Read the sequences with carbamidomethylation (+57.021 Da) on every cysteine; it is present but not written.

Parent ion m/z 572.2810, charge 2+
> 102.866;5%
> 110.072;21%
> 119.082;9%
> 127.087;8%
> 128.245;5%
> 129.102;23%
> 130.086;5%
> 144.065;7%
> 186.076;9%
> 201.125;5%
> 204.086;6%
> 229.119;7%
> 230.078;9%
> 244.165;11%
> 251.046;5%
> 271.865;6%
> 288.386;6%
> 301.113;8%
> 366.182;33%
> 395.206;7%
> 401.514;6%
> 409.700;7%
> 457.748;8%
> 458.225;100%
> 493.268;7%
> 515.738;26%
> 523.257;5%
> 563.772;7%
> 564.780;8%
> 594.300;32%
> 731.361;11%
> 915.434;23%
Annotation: 110.07 imm. H; 201.13 a2; 229.12 b2; 366.18 y6++; 395.21 y3; 409.70 y7++; 458.23 y8++; 515.74 y9++; 523.26 y4; 563.77 p-NH3++; 594.30 y5; 731.36 y6; 915.43 y8
Peptide candidates:
1. IDPSHAQGYR	99%
Monoisotopic mass: 1142.5469 Da
Matched intensity: 66%
Backbone bonds with an ion: 7 of 9
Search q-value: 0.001
Precursor neutral mass: 1142.547 Da
Order not fixed by the main ion series: G8-R10

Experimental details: The material is from Macaca mulatta. Recorded for this sample: material: cerebrospinal fluid. Protease used: trypsin. How were the spectra acquired? On Q Exactive, using HCD.